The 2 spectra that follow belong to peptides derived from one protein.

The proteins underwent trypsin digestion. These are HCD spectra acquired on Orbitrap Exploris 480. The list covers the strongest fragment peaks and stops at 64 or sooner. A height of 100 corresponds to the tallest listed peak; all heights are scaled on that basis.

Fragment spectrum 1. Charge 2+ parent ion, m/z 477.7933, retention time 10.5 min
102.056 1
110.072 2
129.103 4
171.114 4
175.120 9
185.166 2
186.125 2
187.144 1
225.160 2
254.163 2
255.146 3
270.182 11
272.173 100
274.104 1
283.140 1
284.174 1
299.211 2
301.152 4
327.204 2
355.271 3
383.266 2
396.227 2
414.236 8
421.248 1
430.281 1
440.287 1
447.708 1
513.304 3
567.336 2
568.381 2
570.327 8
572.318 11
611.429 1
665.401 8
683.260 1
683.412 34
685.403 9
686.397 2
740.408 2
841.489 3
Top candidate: IGVIGKDPR
Confidence: secure
Fragment ions: y2 at 272.173, b7 at 683.412, b3 at 270.182, y5 at 572.318, y1 at 175.120, y6 at 685.403, b7-H2O at 665.401, internal IGKD at 414.236, b2 at 171.114, internal GKD at 301.152, y2-NH3 at 255.146, y8 at 841.489, a4 at 355.271, internal GK at 186.125, internal GVIG at 327.204, b6 at 568.381, internal IGK at 299.211, b4 at 383.266, y2-H2O at 254.163, y8^2+ at 421.248, b5 at 440.287

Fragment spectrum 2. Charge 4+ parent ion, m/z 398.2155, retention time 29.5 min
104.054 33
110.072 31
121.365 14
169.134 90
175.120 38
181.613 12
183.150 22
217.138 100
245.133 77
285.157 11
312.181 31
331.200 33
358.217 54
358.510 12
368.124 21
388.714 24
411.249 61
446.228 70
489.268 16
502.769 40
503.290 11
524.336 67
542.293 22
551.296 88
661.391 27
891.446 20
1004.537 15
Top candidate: LMLMPLDDHLVHR
Confidence: secure
Fragment ions: a2 at 217.138, y9^2+ at 551.296, b2 at 245.133, y7^2+ at 446.228, y4 at 524.336, y3 at 411.249, b3 at 358.217, y8^2+ at 502.769, y1 at 175.120, imm(M) at 104.054, y5^2+ at 331.200, y2 at 312.181, imm(H) at 110.072, y5 at 661.391, y6^2+ at 388.714, y9-H2O^2+ at 542.293, internal DDH at 368.124, y7 at 891.446, y8 at 1004.537

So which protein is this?
4-amino-4-deoxychorismate lyase (C3Y92_13555, A0A4P6HLW6, Solidesulfovibrio carbinolicus).

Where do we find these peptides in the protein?
IGVIGKDPR (33-41), LMLMPLDDHLVHR (42-54).

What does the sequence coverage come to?
The protein has 313 residues and they cover 22 of them (7%).